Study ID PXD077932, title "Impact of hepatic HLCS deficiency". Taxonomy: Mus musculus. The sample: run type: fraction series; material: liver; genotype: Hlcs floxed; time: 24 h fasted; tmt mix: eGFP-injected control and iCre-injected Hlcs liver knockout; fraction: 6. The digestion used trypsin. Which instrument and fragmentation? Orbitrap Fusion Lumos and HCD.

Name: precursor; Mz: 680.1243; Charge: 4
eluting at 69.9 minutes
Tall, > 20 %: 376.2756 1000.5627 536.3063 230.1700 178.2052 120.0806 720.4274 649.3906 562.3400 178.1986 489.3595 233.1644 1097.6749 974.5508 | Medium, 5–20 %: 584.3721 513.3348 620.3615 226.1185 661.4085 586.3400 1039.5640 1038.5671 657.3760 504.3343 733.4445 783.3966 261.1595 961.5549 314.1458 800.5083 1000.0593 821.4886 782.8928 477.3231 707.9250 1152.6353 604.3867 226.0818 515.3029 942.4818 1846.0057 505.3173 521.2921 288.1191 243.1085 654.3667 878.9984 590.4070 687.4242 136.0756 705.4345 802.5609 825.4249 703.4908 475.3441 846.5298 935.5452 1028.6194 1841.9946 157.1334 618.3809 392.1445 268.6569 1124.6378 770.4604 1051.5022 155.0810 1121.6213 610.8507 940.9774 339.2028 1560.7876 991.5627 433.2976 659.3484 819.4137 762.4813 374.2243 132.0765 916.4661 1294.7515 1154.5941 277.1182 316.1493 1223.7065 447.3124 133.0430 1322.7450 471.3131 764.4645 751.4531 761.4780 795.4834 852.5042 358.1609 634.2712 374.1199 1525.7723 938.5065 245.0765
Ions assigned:
- 376.2756: y1+ +K(tmt)
- 536.3063: y2+ +C(cam)
- 268.6569: y2++
- 649.3906: y3+ +L
- 720.4274: y4+ +A
- 707.9250: y10++
- 764.4645: y11++ +L
- 821.4886: y12++ +N
- 878.9984: y13++ +D
- 586.3400: y13+++
- 935.5452: y14++ +L
- 261.1595: b2+ +LF
- 634.2712: b5+ +EDE
- 1560.7876: b13+
- 233.1644: a2+
- 339.2028: internal PQL
- 358.1609: internal DEL
- 374.1199: internal EDE
- 392.1445: internal FED
- 120.0806: F immonium
- 133.0430: C(cam) immonium
- 230.1700: intact tag
Peptide call: LFEDELTLDNLTRPQLVALC(cam)K(tmt) (prob. 99%)
Modified residues: carbamidomethylation on C20 and a TMT 6/10/11-plex tag on K21
Error: +0.3 ppm
Bond coverage: 12 of 20
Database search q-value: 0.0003
Protein: Mitochondrial proton/calcium exchanger protein (Letm1, Q9Z2I0)
Protein positions: 310-330
Organism: Mus musculus
Residues whose order the peaks leave open: L1-F2, E3-E5, L6-T7, T12-R13, P14-V17